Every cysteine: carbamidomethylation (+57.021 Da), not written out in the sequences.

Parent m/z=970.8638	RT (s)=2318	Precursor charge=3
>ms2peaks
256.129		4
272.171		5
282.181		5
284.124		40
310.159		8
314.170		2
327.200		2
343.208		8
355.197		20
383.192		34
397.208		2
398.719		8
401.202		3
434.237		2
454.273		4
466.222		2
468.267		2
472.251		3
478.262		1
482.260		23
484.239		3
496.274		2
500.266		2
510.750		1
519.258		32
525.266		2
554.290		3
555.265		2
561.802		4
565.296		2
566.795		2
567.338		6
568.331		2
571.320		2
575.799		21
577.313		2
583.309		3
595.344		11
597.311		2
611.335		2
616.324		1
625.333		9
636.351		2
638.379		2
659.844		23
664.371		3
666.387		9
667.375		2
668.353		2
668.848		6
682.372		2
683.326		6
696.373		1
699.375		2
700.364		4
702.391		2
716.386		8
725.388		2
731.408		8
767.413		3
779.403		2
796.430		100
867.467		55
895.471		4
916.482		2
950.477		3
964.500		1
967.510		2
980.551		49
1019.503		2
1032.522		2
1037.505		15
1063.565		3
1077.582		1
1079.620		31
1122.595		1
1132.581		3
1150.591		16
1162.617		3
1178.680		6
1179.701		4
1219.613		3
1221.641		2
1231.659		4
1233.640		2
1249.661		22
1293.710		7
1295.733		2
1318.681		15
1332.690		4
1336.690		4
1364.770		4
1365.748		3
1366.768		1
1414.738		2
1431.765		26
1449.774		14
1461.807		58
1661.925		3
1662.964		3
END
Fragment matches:
272.171  y2
343.208  y3
472.251  y4
571.320  y5
699.375  y6
796.430  y7
398.719  y7^2+
867.467  y8
434.237  y8^2+
980.551  y9
1079.620  y10
1178.680  y11
1293.710  y12
1461.807  y14
731.408  y14^2+
1661.925  y16
256.129  b3
355.197  b4
554.290  b6
1037.505  b8
519.258  b8^2+
1150.591  b9
575.799  b9^2+
1249.661  b10
625.333  b10^2+
1336.690  b11
668.848  b11^2+
1449.774  b12
725.388  b12^2+
916.482  b16^2+
779.403  y7-NH3
1019.503  b8-H2O
1132.581  b9-H2O
566.795  b9-H2O^2+
1231.659  b10-H2O
616.324  b10-H2O^2+
1318.681  b11-H2O
659.844  b11-H2O^2+
1431.765  b12-H2O
716.386  b12-H2O^2+
327.200  a4
1122.595  a9
282.181  int IPA
284.124  int PAD
314.170  int DVV
383.192  int PADV
397.208  int IPAD
482.260  int PADVV
525.266  int PQVEA
595.344  int PADVVL
696.373  int EK[+226.0776]LV
Peptide candidates:
#1 SPAVQAEK[+226.0776]LVSIPADVVLAPQVEAPR [high, 85%]
Modifications: biotinylation on K8; Chemical formula: C130H216N34O39S; Matched intensity: 84%; Cleavages seen: 19 of 25; Species: Myxococcus xanthus; Neutral mass: 2909.570 Da

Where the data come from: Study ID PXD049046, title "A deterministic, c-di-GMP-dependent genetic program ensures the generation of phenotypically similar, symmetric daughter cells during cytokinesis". Derived from Myxococcus xanthus. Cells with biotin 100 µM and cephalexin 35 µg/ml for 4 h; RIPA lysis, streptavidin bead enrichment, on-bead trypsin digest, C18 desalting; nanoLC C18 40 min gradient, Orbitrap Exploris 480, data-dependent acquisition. Conditions of this sample: material: cells; treatment: biotin 100 µM and cephalexin 35 µg/ml; time: 4 h; medium: 1% CTT liquid medium; extract: streptavidin enrichment of biotinylated proteins, on-bead tryptic digest. The peptides come from proteins digested with trypsin. Spectra from Orbitrap Exploris 480, fragmentation method HCD.